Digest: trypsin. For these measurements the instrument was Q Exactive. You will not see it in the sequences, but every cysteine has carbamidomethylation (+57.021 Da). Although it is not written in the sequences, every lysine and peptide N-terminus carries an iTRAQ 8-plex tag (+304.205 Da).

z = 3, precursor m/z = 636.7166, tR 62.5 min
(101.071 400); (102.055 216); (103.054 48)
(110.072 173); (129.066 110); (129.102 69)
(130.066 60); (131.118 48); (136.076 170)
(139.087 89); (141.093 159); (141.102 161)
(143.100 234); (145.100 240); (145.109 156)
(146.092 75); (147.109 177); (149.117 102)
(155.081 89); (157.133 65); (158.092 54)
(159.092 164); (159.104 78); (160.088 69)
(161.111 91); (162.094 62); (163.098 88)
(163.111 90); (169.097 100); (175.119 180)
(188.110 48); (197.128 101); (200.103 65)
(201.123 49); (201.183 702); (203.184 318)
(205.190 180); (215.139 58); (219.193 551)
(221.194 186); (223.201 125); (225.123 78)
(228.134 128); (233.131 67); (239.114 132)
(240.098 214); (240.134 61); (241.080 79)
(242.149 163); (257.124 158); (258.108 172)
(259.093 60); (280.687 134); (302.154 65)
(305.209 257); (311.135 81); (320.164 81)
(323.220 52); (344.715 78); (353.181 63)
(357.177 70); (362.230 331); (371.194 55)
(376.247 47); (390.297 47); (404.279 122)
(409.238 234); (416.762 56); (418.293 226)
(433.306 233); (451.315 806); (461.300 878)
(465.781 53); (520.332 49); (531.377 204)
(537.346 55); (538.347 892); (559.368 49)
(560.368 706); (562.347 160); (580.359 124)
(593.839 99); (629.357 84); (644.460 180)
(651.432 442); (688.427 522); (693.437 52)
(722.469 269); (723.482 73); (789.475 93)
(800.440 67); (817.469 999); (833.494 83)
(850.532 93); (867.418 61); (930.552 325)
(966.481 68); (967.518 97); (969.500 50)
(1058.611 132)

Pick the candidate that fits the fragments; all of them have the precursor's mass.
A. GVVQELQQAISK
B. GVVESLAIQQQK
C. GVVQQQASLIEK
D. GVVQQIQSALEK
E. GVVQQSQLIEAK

A, namely GVVQELQQAISK. Number of matched b and y ions: 12 for A, 4 for B, 7 for C, 7 for D and 5 for E.

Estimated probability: 99%
Ion assignments: y1 at 451.315, y2 at 538.347, y3 at 651.432, y4 at 722.469, y5 at 850.532, b1 at 362.230, b2 at 461.300, b3 at 560.368, b4 at 688.427, b5 at 817.469, b6 at 930.552, b7 at 1058.611, y2-H2O at 520.332, y5-NH3 at 833.494, y5-H2O 2+ at 416.762, b5-NH3 at 800.440, a2 at 433.306, a5 at 789.475, int. QEL-H2O at 353.181, int. VQE at 357.177, int. QEL at 371.194, imm Q at 101.071, imm E at 102.055, intact tag at 305.209